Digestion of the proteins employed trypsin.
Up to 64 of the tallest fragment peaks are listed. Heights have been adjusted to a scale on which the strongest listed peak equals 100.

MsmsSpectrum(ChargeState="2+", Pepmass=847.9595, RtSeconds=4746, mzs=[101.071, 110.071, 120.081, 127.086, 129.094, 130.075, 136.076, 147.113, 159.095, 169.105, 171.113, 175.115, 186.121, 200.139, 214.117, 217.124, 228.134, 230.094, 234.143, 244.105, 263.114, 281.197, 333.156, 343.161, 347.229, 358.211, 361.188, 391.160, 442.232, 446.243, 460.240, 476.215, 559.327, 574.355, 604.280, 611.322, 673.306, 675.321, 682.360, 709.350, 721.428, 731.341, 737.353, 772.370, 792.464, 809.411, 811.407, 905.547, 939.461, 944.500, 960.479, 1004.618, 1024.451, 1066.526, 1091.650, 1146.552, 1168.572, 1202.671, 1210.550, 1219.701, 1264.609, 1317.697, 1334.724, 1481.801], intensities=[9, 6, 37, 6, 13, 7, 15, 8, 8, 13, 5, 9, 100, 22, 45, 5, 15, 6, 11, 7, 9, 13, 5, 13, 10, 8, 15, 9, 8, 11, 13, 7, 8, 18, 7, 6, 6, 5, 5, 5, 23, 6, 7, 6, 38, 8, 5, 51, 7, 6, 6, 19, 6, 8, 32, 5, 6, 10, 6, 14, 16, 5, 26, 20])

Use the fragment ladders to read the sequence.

The precursor at m/z 847.9595 with charge 2+ has a neutral mass of 1693.904 Da.

y ladder, read from the C-terminal end, beginning with water plus a proton (19.018):
y1 147.113: +128.095 = K
y2 234.143: +87.030 = S
y3 347.229: +113.086 = L/I
y5 574.355: +227.126 = a gap (could be A + R, or L/I + N, or Q + V, in either order)
y6 721.428: +147.073 = F
y7 792.464: +71.036 = A
y8 905.547: +113.083 = L/I
y9 1004.618: +99.071 = V
y10 1091.650: +87.032 = S
y11 1219.701: +128.051 = Q
y12 1334.724: +115.023 = D
y13 1481.801: +147.077 = F
Beyond the last y ion, up to the whole peptide (MH+): 213.11 = a gap (could be G + R, or N + V, in either order)

We read the b series from the N-terminus, starting from a proton (1.007):
b2 214.117: +213.110 = a gap (could be G + R, or N + V, in either order)
b3 361.188: +147.071 = F
b4 476.215: +115.027 = D
b5 604.280: +128.065 = Q

So far the sequence reads [213.110]FDQSVLAF[227.126]LSK, with masses in place of the unread parts. Read L as L or I.

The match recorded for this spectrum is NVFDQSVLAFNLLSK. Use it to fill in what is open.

213.110 Da is NV, whose residues add up to 213.111.
227.126 Da is NL, whose residues add up to 227.127.
The whole peptide comes to 1693.904 Da, against 1693.904 measured.

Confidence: confident, 99%
Ion assignments:
147.113	y_1
234.143	y_2
347.229	y_3
574.355	y_5
721.428	y_6
792.464	y_7
905.547	y_8
1004.618	y_9
1091.650	y_10
1219.701	y_11
1334.724	y_12
1481.801	y_13
214.117	b_2
361.188	b_3
476.215	b_4
604.280	b_5
1202.671	y_11-NH3
1317.697	y_12-NH3
772.370	b_7-H2O
186.121	a_2
200.139	internal NL-CO
228.134	internal NL
333.156	internal AFN
391.160	internal FDQ
446.243	internal LAFN
101.071	immonium Q
120.081	immonium F